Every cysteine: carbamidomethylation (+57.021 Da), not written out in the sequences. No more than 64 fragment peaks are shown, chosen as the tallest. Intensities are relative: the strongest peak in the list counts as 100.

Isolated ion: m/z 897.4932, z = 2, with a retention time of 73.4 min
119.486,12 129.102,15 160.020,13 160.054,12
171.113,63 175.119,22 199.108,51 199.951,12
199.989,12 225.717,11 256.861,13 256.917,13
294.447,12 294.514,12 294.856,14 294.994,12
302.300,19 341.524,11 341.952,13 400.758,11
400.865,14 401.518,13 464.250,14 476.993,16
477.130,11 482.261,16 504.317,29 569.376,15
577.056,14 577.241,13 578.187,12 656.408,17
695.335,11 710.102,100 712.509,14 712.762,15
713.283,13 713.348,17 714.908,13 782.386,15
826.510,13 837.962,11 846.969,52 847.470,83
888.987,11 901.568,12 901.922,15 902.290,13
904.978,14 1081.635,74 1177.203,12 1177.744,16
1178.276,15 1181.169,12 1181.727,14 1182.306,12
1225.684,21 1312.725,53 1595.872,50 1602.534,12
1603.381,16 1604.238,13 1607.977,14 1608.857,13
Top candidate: TPPSVSGSPSAAVSPLALR (confidence 0.99)
Modified residues: none; Monoisotopic mass: 1792.9683 Da; Intensity explained: 45%; Cleavages seen: 9 of 18; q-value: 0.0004; Precursor neutral mass: 1792.972 Da; Order not fixed by the main ion series: P3-V5, G7-S8, P9-A11, A12-V13, P15-L18
Assigned peaks: 171.11 = a2+, 175.12 = y1+, 199.11 = b2+, 464.25 = b5-H2O+, 482.26 = b5+, 569.38 = y5+, 656.41 = y6+, 695.34 = b8-H2O+, 713.35 = b8+, 826.51 = y8+, 837.96 = y18-H2O++, 846.97 = y18++, 847.47 = y18++ M+1, 1081.64 = y11+, 1225.68 = y13+, 1312.73 = y14+, 1595.87 = y17+

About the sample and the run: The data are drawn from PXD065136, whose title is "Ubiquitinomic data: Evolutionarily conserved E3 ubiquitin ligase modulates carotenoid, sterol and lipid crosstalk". The sample was prepared from Phaffia rhodozyma. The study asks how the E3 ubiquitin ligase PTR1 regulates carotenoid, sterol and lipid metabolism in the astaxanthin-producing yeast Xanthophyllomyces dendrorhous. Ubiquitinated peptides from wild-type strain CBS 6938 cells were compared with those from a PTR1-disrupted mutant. Experimental condition: strain: CBS 6938; material: cells; time: 12 h culture; extract: K-ε-GG ubiquitin remnant peptide enrichment. Digestion of the proteins employed trypsin. Peptides were fragmented with HCD and the spectra were recorded on Q Exactive HF-X.